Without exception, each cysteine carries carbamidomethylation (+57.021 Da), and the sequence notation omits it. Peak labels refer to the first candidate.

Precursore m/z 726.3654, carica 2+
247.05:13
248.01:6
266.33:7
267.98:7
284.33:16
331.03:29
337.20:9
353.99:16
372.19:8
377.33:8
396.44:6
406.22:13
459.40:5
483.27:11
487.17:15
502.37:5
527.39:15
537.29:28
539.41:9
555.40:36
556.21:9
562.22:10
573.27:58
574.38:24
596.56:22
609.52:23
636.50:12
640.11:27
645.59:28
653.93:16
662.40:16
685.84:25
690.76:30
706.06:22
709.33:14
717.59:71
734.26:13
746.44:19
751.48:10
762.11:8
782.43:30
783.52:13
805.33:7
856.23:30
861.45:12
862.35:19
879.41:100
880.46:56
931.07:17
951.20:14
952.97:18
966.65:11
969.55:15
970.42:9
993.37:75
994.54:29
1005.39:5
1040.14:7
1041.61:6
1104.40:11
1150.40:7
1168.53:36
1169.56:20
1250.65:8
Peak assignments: 284.33 (y2); 483.27 (y4); 596.56 (y5); 782.43 (y7); 879.41 (y8); 993.37 (y9); 1250.65 (y11); 331.03 (b3); 459.40 (b4); 573.27 (b5); 856.23 (b8); 969.55 (b9); 1168.53 (b11); 861.45 (y8-H2O); 862.35 (y8-NH3); 555.40 (b5-H2O); 709.33 (b7-H2O); 1150.40 (b11-H2O); 717.59 (prec-H2O^2+); 574.38 (b5 iso1); 783.52 (y7 iso1); 880.46 (y8 iso1); 970.42 (b9 iso1); 994.54 (y9 iso1); 1169.56 (b11 iso1)
Best hit: SNEKNPGELAQHK [secure, 99%]
Formula: C60H98N20O22
Error: -0.1 ppm
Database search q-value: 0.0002
Source protein: Supervillin (SVIL, O95425)
Protein's organism: Homo sapiens
Order not shown by the fragments: S1-N2, G7-E8, A10-Q11, H12-K13

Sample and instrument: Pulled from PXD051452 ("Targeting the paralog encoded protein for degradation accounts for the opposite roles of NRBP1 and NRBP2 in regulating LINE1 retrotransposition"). Organism: Homo sapiens. The sample: strain: MCF-7; material: cells; extract: immunoprecipitate, in-gel trypsin digest. Proteins were proteolysed with trypsin. Expect fragment mass errors of up to 0.5 m/z.